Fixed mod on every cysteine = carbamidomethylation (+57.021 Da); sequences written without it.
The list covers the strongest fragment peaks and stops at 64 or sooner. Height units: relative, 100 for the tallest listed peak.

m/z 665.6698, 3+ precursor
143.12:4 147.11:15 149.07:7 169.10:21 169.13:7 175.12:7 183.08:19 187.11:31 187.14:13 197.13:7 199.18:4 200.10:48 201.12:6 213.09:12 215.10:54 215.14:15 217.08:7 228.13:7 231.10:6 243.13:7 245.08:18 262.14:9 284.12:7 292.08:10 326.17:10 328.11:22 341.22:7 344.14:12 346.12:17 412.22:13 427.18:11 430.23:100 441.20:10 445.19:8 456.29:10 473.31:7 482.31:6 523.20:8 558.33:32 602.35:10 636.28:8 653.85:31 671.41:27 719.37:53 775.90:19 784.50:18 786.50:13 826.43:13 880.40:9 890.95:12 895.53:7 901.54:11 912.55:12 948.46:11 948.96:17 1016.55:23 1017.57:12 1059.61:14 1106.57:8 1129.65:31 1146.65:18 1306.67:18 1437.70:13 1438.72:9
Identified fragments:
ion	m/z
y1+	147.11
y2+	262.14
y4+	430.23
y5+	558.33
y6+	671.41
y7+	784.50
y8+	912.55
y9+	1059.61
y10+	1146.65
y11+	1306.67
y11++	653.85
y12++	719.37
y13++	775.90
y14++	826.43
y15++	890.95
y16++	948.46
b2+	215.10
b3+	344.14
b4+	445.19
b12+	1437.70
y4-H2O+	412.22
y8-NH3+	895.53
b4-H2O+	427.18
a2+	187.11
int PA	169.10
int TL-CO	187.14
int TL-H2O	197.13
int ET-H2O	213.09
int TL	215.14
int DE-CO	217.08
int ET	231.10
int DE	245.08
int PAD	284.12
int MC	292.08
int DET-H2O	328.11
int DET	346.12
int CSFQ	523.20
y16++ iso1	948.96
Best hit: VDETLMCSFQILKPADK, 0.99
Modifications: only the fixed ones
Share of listed intensity explained: 71%
From protein: Serine/threonine-protein phosphatase PP1-alpha catalytic subunit (PPP1CA, P62136)
Location: 285-301
Observed mass: 1993.988 Da

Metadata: The material is from Homo sapiens. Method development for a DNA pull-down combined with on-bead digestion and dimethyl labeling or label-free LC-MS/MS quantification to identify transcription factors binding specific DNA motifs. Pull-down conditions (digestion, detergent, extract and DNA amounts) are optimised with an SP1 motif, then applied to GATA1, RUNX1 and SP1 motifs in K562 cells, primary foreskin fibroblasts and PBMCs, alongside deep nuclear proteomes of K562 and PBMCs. Recorded for this sample: material: peripheral blood mononuclear cell nuclear extract; treatment: none (nuclear proteome); extract: nuclear extract, FASP digest; method: label-free, SAX fractionation; fraction: SAX pH 8. Peptides were fragmented with HCD.